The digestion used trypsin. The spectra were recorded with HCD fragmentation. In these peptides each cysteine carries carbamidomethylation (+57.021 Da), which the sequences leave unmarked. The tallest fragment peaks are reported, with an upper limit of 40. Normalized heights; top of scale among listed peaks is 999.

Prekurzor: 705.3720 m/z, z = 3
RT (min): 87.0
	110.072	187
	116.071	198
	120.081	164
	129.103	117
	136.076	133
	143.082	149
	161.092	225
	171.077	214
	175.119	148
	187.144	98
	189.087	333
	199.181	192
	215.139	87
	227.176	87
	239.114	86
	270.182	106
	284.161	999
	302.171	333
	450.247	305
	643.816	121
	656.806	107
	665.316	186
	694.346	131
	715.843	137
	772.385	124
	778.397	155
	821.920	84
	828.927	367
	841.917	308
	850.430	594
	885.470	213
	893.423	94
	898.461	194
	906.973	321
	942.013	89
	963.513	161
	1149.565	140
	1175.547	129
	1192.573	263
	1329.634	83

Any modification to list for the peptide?
Yes. To report: deamidation on N14.

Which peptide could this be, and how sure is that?
STLLGVLTHGELDN(+0.98)GRGFAR
ID confidence: high, 99%
Close rivals: -

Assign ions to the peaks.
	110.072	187 H immonium
	116.071	198 ?
	120.081	164 F immonium
	129.103	117 ?
	136.076	133 ?
	143.082	149 ?
	161.092	225 a2
	171.077	214 b2-H2O
	175.119	148 y1
	187.144	98 TL-CO internal
	189.087	333 b2
	199.181	192 LL-CO internal
	215.139	87 TL internal
	227.176	87 LL internal
	239.114	86 TH internal
	270.182	106 LGV internal
	284.161	999 b3-H2O
	302.171	333 b3
	450.247	305 y4
	643.816	121 ?
	656.806	107 y12-NH3²⁺
	665.316	186 y12²⁺
	694.346	131 ?
	715.843	137 y13²⁺
	772.385	124 y14²⁺
	778.397	155 y7
	821.920	84 y15²⁺
	828.927	367 ?
	841.917	308 y16-NH3²⁺
	850.430	594 y16²⁺
	885.470	213 ?
	893.423	94 y8
	898.461	194 y17-NH3²⁺
	906.973	321 y17²⁺
	942.013	89 ?
	963.513	161 y18²⁺
	1149.565	140 ?
	1175.547	129 y11-NH3
	1192.573	263 y11
	1329.634	83 y12